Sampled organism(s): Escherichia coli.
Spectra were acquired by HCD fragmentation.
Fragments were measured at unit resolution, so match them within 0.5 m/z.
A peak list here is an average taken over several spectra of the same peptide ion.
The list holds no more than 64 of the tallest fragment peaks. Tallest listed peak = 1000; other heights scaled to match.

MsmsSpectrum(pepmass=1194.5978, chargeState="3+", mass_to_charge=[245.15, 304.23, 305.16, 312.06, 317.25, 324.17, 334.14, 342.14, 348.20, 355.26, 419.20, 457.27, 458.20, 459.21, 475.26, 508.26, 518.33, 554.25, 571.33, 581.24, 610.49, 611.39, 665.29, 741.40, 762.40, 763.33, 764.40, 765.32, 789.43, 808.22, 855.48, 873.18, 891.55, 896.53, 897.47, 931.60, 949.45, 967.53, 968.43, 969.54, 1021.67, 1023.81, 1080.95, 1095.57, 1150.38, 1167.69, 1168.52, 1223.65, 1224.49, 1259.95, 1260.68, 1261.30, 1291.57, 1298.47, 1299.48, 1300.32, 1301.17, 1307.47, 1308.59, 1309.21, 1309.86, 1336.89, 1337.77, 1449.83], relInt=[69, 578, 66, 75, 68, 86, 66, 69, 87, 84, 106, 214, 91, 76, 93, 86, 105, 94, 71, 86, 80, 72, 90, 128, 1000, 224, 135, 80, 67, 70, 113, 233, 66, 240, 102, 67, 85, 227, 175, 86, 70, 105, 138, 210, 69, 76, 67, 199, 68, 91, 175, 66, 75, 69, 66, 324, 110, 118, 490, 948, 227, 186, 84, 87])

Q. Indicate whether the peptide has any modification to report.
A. Yes, as follows: carbamidomethylation on C4 and a heavy SILAC label on L21.

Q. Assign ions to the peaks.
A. y2 at 304.23 | y3 at 419.20 | y4 at 518.33 | y5 at 665.29 | y6 at 762.40 | y11 at 1336.89 | y12 at 1449.83 | y13++ at 789.43 | y18++ at 1023.81 | y19++ at 1080.95 | y21+++ at 808.22 | y23++ at 1308.59 | b3 at 348.20 | b4 at 508.26 | b11 at 1307.47 | b17++ at 967.53 | b8-NH3 at 949.45 | y23+++ or y15-H2O++ at 873.18 | y6 iso1 at 763.33 | y11 iso1 at 1337.77

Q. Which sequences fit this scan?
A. ALYC[Carbamidomethyl]TENNPPFDNGLLNAQLL[Label:13C(6)]QQAKPFVDER
Probability correct: 99%